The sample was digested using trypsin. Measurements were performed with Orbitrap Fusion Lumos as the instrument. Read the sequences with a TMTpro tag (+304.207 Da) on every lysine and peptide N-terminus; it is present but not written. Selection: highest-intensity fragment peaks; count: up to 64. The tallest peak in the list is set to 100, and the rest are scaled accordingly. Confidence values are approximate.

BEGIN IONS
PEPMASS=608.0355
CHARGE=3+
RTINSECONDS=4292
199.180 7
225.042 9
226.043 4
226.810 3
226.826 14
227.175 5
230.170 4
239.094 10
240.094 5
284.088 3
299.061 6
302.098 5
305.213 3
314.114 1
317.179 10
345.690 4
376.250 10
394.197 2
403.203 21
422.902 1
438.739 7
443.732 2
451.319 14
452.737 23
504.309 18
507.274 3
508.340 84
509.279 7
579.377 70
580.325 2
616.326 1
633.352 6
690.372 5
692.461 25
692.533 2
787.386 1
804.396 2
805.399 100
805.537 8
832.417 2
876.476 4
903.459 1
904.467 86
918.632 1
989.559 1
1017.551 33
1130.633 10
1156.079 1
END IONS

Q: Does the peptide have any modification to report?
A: Negative.

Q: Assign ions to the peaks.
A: 451.32: y1 +K, 508.34: y2 +G, 579.38: y3 +A, 692.46: y4 +I, 805.54: y5 +L, 918.63: y6 +I, 376.25: b1 +A, 504.31: b2 +Q, 633.35: b3 +E, 690.37: b4 +G, 805.40: b5 +D, 904.47: b6 +V, 1017.55: b7 +I, 1130.63: b8 +L, 616.33: b3-NH3, 787.39: b5-H2O, 876.48: a6, 989.56: a7, 199.18: internal IL-CO, 227.18: internal IL, 284.09: internal EGD-H2O, 302.10: internal EGD, 305.21: tag ion

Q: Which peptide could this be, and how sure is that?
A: AQEGDVILIAGK, 99%

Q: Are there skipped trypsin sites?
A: Zero.

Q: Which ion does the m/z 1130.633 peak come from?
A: m/z 1130.633 is assigned as b8, that is, the first 8 residues (AQEGDVIL), charge 1+.

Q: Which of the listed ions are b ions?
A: b1, b2, b3, b4, b5, b6, b7 and b8.